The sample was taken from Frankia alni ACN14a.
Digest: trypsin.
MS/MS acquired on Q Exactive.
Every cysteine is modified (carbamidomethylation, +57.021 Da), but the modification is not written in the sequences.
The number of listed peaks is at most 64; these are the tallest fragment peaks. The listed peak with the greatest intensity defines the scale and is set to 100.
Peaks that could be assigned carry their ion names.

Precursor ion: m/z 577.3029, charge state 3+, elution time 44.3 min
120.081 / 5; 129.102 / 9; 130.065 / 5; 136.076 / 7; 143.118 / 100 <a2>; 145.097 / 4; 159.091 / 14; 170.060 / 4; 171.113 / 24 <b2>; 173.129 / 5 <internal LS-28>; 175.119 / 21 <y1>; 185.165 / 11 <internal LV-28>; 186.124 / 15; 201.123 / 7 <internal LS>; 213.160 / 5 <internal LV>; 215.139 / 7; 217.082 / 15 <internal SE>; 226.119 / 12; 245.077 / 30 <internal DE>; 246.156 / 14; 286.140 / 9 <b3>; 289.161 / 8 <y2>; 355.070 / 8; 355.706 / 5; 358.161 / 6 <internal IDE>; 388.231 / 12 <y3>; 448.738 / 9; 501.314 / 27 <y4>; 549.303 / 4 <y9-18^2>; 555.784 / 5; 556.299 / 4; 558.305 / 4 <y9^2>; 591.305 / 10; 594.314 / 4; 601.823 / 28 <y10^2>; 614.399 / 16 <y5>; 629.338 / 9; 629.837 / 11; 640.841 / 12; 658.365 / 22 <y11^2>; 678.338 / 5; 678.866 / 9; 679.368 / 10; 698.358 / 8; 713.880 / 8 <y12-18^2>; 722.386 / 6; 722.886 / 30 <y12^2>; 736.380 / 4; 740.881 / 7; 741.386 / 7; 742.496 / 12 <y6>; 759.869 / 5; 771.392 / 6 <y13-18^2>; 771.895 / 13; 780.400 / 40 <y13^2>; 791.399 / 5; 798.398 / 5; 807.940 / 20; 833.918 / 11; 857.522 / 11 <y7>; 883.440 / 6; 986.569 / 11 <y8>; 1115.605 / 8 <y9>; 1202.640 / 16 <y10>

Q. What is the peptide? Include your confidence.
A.
* GIDELSEEDKILVNR	0.99

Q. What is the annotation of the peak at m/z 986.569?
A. The ion y8 accounts for m/z 986.569: the last 8 residues (EDKILVNR), charge 1+.

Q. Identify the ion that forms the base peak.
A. The signal at m/z 143.118 is annotated a2: the first 2 residues (GI), charge 1+, minus CO.